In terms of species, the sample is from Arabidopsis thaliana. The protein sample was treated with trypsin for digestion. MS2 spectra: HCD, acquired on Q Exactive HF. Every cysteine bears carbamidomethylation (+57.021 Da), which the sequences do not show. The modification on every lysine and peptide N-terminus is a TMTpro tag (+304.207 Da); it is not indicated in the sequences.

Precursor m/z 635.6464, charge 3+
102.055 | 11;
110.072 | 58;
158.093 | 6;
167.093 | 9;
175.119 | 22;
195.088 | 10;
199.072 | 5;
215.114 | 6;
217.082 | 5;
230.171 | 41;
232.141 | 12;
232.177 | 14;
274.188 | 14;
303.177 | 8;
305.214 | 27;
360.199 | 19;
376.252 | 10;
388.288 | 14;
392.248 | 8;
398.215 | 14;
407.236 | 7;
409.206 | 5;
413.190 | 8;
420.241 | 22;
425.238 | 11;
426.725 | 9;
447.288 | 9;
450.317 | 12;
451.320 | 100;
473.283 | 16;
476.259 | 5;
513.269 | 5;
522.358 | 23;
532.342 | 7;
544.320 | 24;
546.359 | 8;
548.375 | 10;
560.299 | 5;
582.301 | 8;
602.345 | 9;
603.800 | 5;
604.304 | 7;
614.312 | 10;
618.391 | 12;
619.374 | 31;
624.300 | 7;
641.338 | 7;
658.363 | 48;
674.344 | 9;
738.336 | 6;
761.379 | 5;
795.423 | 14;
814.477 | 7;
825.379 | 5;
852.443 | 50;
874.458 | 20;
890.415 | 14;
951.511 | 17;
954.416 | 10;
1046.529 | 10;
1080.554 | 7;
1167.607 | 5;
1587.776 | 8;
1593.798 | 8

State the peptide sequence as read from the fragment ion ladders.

The precursor, m/z 635.6464 with charge state 3+, has neutral mass 1903.917 Da.

The y-ion series, read from the C-terminus, with a start of 19.018 (water plus a proton):
y1 175.119: +156.101 = R
y2 232.141: +57.022 = G
y3 303.177: +71.036 = A
y4 360.199: +57.022 = G
y5 473.283: +113.084 = L/I
y6 544.320: +71.037 = A
y7 658.363: +114.043 = N
y8 795.423: +137.060 = H
y9 852.443: +57.020 = G
y10 951.511: +99.068 = V
y11 1080.554: +129.043 = E
What is left from the last y ion to MH+: 824.37 = a gap, left open

For the b series, read from the N-terminus and start from a proton (1.007):
b1 420.241: +419.234 = D with the terminal +304.21
b3 624.300: +204.059 = a gap that fits G + M(+15.99) (order open)
b4 738.336: +114.036 = N
b5 825.379: +87.043 = S
b6 954.416: +129.037 = E

Together the steps give D{204.059}NSEVGHNALGAGR, with each open stretch written as its mass. I and L are not distinguished.

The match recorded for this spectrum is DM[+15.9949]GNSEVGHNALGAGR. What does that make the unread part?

204.059: M[+15.9949]G, 204.057 by calculation
The whole peptide comes to 1903.913 Da, against 1903.917 measured.

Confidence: very strong, 99%
Assigned peaks:
m/z 110.072: H immonium
m/z 852.443: y(9)
m/z 658.363: y(7)
m/z 305.214: tag ion
m/z 544.320: y(6)
m/z 175.119: y(1)
m/z 420.241: b(1)
m/z 360.199: y(4)
m/z 951.511: y(10)
m/z 473.283: y(5)
m/z 890.415: b(6)-CH4SO
m/z 795.423: y(8)
m/z 398.215: y(8) 2+
m/z 232.141: y(2)
m/z 102.055: E immonium
m/z 954.416: b(6)
m/z 614.312: precursor-CH4SO 3+
m/z 195.088: int GH
m/z 674.344: b(4)-CH4SO
m/z 426.725: y(9) 2+
m/z 167.093: int GH-CO
m/z 392.248: a(1)
m/z 303.177: y(3)
m/z 641.338: y(7)-NH3
m/z 1080.554: y(11)
m/z 624.300: b(3)
m/z 158.093: y(1)-NH3
m/z 738.336: b(4)
m/z 215.114: y(2)-NH3
m/z 560.299: b(3)-CH4SO
m/z 761.379: b(5)-CH4SO
m/z 217.082: int SE
m/z 476.259: y(10) 2+
m/z 825.379: b(5)
m/z 199.072: int SE-H2O